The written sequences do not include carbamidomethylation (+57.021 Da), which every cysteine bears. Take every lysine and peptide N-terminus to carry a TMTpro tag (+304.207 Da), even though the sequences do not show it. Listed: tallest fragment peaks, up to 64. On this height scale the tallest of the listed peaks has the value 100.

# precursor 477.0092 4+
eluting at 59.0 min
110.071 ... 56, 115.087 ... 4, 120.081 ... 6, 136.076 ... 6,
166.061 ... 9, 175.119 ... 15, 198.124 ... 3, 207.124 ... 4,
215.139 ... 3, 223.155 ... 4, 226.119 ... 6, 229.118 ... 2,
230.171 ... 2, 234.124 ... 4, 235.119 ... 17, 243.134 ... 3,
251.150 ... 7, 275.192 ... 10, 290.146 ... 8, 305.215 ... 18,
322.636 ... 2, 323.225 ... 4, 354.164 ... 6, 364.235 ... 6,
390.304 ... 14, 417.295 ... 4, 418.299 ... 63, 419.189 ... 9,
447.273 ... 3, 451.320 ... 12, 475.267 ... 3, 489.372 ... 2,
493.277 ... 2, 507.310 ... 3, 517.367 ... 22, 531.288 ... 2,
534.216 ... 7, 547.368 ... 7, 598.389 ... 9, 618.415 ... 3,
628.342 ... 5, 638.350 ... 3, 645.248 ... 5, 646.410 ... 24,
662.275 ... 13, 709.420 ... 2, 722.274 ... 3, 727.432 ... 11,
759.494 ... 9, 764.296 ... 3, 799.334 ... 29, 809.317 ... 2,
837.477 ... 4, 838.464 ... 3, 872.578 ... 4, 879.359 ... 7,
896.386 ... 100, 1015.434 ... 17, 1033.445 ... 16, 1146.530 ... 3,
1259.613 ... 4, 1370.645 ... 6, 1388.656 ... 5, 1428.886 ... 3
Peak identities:
110.071  imm(H)
175.119  y1
207.124  internal HP-CO
215.139  internal EL-CO
223.155  internal IH-CO
229.118  internal VE
235.119  internal HP
243.134  internal EL
251.150  internal IH
290.146  y2
305.215  cleaved tag
322.636  y5-H2O++
364.235  internal LIH
390.304  a1
418.299  b1
419.189  y3
489.372  a2
493.277  internal ELIH
517.367  b2
534.216  y4
618.415  a3
645.248  y5-NH3
646.410  b3
662.275  y5
722.274  internal PHQDED
759.494  b4
799.334  y6
872.578  b5
879.359  y7-NH3
896.386  y7
1015.434  y8-H2O
1033.445  y8
1146.530  y9
1259.613  y10
1370.645  y11-H2O
1388.656  y11
Likeliest peptide: LVELIHPHQDEDR
Estimated confidence: secure
Matched intensity: 79%
Bonds covered: 12 of 12
Protein match: Protein phosphatase 6, regulatory subunit 2 (Ppp6r2, A0A0G2JV49)
Observed mass: 1904.008 Da

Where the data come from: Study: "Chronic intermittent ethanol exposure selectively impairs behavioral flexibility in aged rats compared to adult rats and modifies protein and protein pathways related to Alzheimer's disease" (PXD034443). The specimen is from Rattus norvegicus. Sample details: material: hippocampus; time: young adult (8 weeks old at start); tmt mix: ethanol gavage and water gavage rats; fraction: 1. The protein sample was treated with trypsin for digestion. Instrument = Q Exactive HF.